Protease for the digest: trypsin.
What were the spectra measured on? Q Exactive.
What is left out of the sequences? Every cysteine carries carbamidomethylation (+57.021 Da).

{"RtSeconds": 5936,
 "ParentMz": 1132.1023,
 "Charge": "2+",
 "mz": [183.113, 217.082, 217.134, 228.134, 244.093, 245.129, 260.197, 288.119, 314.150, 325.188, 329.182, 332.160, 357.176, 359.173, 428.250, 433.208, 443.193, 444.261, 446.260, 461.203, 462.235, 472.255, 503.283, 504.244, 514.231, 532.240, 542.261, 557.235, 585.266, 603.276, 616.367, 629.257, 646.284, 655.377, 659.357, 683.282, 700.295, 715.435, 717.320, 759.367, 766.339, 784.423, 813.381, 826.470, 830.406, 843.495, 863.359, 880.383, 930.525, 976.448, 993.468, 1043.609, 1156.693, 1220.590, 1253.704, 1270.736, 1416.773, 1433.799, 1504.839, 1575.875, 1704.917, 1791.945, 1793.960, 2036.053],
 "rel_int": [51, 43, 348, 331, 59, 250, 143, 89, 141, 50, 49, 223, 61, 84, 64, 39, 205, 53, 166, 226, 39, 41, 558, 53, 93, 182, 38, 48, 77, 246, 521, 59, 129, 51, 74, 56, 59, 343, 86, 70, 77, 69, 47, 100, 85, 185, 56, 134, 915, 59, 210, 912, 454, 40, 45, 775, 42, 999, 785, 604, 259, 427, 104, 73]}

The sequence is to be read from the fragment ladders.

In neutral form, the 2+ precursor at m/z 1132.1023 has a mass of 2262.190 Da.

For the y series, read from the C-terminus and start from water plus a proton (19.018):
y2 260.197: +241.179 = a gap that fits K + L/I (order open)
y ion 446.260: +186.063 = a gap that fits W, or A + D, or E + G (order open)
y ion 503.283: +57.023 = G
y ion 616.367: +113.084 = L/I
y ion 715.435: +99.068 = V
y ion 843.495: +128.060 = Q
y ion 930.525: +87.030 = S
y ion 1043.609: +113.084 = L/I
y ion 1156.693: +113.084 = L/I
y ion 1270.736: +114.043 = N
y ion 1433.799: +163.063 = Y
y ion 1504.839: +71.040 = A
y ion 1575.875: +71.036 = A
y ion 1704.917: +129.042 = E
y ion 1791.945: +87.028 = S
y ion 2036.053: +244.108 = a gap that fits F + P, or L/I + M, or M(+15.99) + P (order open)
From the last y ion to the intact peptide (MH+): 227.14 = a gap that fits A + R, or K + V, or L/I + N, or Q + V (order open)

b fragments, read from the N-terminus, starting with one proton (1.007):
b2 228.134: +227.127 = a gap that fits A + R, or L/I + N, or Q + V (order open)
b3 325.188: +97.054 = P
b4 472.255: +147.067 = F
b ion 759.367: +287.112 = a gap that fits T + W (order open)
b ion 830.406: +71.039 = A
b ion 993.468: +163.062 = Y
b ion 1220.590: +227.122 = a gap that fits A + R, or L/I + N, or Q + V (order open)

Partial sequence: <gap 227.127>PFSEAAYNLLSQVLG<gap 186.063><gap 241.179>. L is written for L/I.

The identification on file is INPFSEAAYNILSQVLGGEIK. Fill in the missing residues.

- IN: calculated 227.127, observed 227.127
- GE: calculated 186.064, observed 186.063
- IK: calculated 241.179, observed 241.179
The peptide's calculated mass is 2262.190 Da.

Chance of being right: 99%
Ions assigned: y13 = 1433.80; y9 = 930.53; y10 = 1043.61; y14 = 1504.84; y12 = 1270.74; y15 = 1575.88; y5 = 503.28; y6 = 616.37; y11 = 1156.69; y17 = 1791.95; int. PF-CO = 217.13; y7 = 715.44; b2 = 228.13; y16 = 1704.92; int. PF = 245.13; int. PFSEAA = 603.28; int. PFSE = 461.20; int. PFS = 332.16; b9 = 993.47; y8 = 843.50; int. PFSEA = 532.24; y4 = 446.26; y2 = 260.20; int. PFS-H2O = 314.15; y8-NH3 = 826.47; int. SEA = 288.12; b8 = 830.41; int. NPF = 359.17; y19 = 2036.05; b7 = 759.37; y4-H2O = 428.25; int. LGGE = 357.18; int. GGE = 244.09; b9-NH3 = 976.45; a4 = 444.26; b3 = 325.19; int. LSQ = 329.18; b8-NH3 = 813.38; y12-NH3 = 1253.70; int. SE = 217.08; y13-NH3 = 1416.77; b4 = 472.26; b11 = 1220.59; int. AYNI = 462.24; b5-NH3 = 542.26